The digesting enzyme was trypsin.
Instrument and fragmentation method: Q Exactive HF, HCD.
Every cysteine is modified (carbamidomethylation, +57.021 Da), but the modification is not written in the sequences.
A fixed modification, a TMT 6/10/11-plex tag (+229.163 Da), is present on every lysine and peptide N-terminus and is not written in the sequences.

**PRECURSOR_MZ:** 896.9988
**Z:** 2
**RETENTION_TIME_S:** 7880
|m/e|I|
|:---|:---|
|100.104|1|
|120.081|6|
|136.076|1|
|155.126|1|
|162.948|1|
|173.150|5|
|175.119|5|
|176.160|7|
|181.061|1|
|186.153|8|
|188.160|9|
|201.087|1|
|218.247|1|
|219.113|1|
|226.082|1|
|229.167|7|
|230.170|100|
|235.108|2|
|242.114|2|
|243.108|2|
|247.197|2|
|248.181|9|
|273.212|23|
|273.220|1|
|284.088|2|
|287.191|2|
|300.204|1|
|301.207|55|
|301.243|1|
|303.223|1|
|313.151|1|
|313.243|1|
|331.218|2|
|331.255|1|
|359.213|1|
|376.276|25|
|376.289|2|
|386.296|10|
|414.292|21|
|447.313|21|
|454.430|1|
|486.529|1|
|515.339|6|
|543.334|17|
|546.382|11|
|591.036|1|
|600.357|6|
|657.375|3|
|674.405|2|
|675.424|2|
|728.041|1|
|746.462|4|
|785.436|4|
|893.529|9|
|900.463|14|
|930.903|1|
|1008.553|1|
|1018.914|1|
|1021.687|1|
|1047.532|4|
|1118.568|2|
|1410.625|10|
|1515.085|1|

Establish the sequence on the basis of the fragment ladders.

Precursor neutral mass is 1791.983 Da (m/z 896.9988, charge state 2+).

Take water plus a proton (19.018) as the start and read the y series from the C-terminus:
y1 376.276: +357.258 = K(+229.16)
y2 447.313: +71.037 = A
y3 546.382: +99.069 = V
y4 675.424: +129.042 = E
y5 746.462: +71.038 = A
y6 893.529: +147.067 = F
y7 1008.553: +115.024 = D
From the last y ion to the whole peptide (MH+): 784.44 = a stretch of undetermined residues

b-ion series, N-terminus onward, starting at 1.007 (a proton):
b1 301.207: +300.200 = A with the terminal +229.16
b2 414.292: +113.085 = L/I
b3 543.334: +129.042 = E
b4 600.357: +57.023 = G
b5 657.375: +57.018 = G
b6 785.436: +128.061 = Q
b7 900.463: +115.027 = D
b8 1047.532: +147.069 = F
b9 1118.568: +71.036 = A

Peptide match AIEGGQDFAEVAK; calc. mass 1791.977 Da. The mass differences alone cannot distinguish L from I.

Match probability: 99%
Fragment ions: y1 (376.276); y2 (447.313); y3 (546.382); y4 (675.424); y5 (746.462); y6 (893.529); y7 (1008.553); b1 (301.207); b2 (414.292); b3 (543.334); b4 (600.357); b5 (657.375); b6 (785.436); b7 (900.463); b8 (1047.532); b9 (1118.568); a1 (273.212); a2 (386.296); a3 (515.339); int AE (201.087); int FA (219.113); int GGQ (243.108); Imm-F (120.081); tag ion (230.170)